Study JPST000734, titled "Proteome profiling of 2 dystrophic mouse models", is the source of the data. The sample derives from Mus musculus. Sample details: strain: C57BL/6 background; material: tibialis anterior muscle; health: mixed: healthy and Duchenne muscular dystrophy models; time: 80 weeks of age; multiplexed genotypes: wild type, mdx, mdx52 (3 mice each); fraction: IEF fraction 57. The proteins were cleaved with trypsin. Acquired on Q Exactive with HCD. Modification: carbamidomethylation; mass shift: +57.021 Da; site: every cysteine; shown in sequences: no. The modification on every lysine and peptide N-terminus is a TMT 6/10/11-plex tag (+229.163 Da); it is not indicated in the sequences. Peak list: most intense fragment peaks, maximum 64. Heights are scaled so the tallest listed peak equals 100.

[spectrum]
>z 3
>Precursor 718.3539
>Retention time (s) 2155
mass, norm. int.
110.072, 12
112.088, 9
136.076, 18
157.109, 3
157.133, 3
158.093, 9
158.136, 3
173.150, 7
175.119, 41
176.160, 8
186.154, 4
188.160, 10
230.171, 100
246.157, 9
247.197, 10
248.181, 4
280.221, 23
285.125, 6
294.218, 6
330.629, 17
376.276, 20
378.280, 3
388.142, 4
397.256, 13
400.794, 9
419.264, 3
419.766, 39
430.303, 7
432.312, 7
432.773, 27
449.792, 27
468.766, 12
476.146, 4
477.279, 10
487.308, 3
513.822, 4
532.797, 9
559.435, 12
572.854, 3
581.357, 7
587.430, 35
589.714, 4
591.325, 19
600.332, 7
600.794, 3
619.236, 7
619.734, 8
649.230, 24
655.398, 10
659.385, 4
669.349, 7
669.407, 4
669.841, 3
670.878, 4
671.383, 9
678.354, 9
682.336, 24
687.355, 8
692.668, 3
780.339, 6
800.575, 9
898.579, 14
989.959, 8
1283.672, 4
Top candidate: KPVDQYEDCYLAR + a calcium ion in place of two protons (+37.947 Da) (site open) 0.90
Organism: Mus musculus | Neutral mass: 2152.040 Da
Ion assignments: 230.171 [cleaved tag], 175.119 [y1+], 587.430 [b1+], 449.792 [b4++], 682.336 [y5+], 136.076 [imm(Y)], 898.579 [b4+], 559.435 [a1+], 158.093 [y1-NH3+], 112.088 [imm(R-NH3)], 246.157 [y2+], 619.734 [y9-NH3++], 619.236 [y9-H2O++], 294.218 [b1++], 513.822 [b5++], 157.109 [y1-H2O+]